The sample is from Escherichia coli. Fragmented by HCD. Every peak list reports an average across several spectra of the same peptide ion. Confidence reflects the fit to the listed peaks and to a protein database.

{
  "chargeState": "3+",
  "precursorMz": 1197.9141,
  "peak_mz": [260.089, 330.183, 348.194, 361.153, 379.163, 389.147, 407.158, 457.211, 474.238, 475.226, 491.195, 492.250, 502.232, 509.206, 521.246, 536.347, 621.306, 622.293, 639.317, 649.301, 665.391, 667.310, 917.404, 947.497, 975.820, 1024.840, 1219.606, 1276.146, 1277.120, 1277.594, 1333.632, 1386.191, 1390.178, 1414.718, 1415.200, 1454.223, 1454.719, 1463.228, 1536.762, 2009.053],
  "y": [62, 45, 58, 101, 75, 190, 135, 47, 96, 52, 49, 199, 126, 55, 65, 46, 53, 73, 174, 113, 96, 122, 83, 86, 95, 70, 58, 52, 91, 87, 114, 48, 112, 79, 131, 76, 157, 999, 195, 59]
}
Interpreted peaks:
m/z 536.347: y4
m/z 665.391: y5 +E
m/z 2009.053: y17
m/z 1219.606: y21 2+
m/z 1276.146: y22 2+ +I
m/z 1386.191: y24 2+ +GY
m/z 1463.228: y26 2+ +PG
m/z 1536.762: y27 2+ +F
m/z 260.089: b3 +N(deam)GS
m/z 407.158: b4 +F
m/z 667.310: b6 +LF
m/z 1454.223: y26-H2O 2+
m/z 1454.719: y26-NH3 2+
m/z 389.147: b4-H2O
m/z 502.232: b5-H2O
m/z 649.301: b6-H2O
m/z 379.163: a4
m/z 639.317: a6
m/z 330.183: int SFL-H2O
m/z 348.194: int SFL
Suggested sequence: N(deam)GSFLFPGGYIENADLSSYRPITSHSDEYLIK 0.90
Formula: C163H239N39O53 | Calculated mass: 3590.7205 Da | Explained intensity: 62% | Bonds covered: 10 of 31 | Taxon: Escherichia coli | Residues whose order the peaks leave open: N1-S3, P7-G8, G9-Y10, E12-D15, L16-D27, Y29-K32